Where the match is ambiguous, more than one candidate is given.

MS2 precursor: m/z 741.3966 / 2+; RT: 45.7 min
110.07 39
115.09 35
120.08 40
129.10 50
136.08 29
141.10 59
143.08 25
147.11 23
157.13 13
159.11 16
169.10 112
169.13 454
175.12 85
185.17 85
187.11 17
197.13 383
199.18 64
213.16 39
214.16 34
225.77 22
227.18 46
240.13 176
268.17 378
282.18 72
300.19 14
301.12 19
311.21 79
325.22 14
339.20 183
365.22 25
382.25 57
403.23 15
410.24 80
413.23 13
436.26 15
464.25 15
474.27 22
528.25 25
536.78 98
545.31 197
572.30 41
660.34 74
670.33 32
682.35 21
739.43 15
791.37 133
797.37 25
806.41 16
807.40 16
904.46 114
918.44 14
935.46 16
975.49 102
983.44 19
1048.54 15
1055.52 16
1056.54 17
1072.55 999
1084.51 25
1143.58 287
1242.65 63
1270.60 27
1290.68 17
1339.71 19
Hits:
#1 AAPVAPALMDAAVER (near certain, 99%)
Modified residues: none
Calculated monoisotopic mass: 1480.7708 Da
Error: +5.3 ppm
Cleavages seen: 12 of 14
Neutral mass: 1480.779 Da
Cleavage: one end was not made by the enzyme
Order not fixed by the main ion series: V13-E14
Peak assignments: 115.09 = a2+ | 141.10 = internal-AP-CO | 143.08 = b2+ | 169.10 = internal-AP | 169.13 = internal-PV-CO | 175.12 = y1+ | 197.13 = internal-PV | 240.13 = b3+ | 268.17 = internal-APV | 282.18 = internal-PAL | 311.21 = a4+ | 339.20 = b4+ | 365.22 = internal-PVAP | 382.25 = a5+ | 403.23 = y3+ | 410.24 = b5+ | 413.23 = internal-PALM | 436.26 = internal-PVAPA | 474.27 = y4+ | 536.78 = y10++ | 545.31 = y5+ | 572.30 = y11++ | 660.34 = y6+ | 791.37 = y7+ | 904.46 = y8+ | 975.49 = y9+ | 1055.52 = y10-NH3+ | 1072.55 = y10+ | 1143.58 = y11+ | 1242.65 = y12+ | 1339.71 = y13+

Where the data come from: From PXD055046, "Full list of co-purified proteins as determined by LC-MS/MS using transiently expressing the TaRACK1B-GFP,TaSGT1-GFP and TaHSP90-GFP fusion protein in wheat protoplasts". The sample analysed here came from Triticum aestivum. Sample conditions: material: protoplasts; genotype: transient expression of TaSGT1-GFP; treatment: bait TaSGT1-GFP; time: 16 h after transfection; extract: immunoprecipitation eluate. The digestion used trypsin. Fragmentation technique: HCD.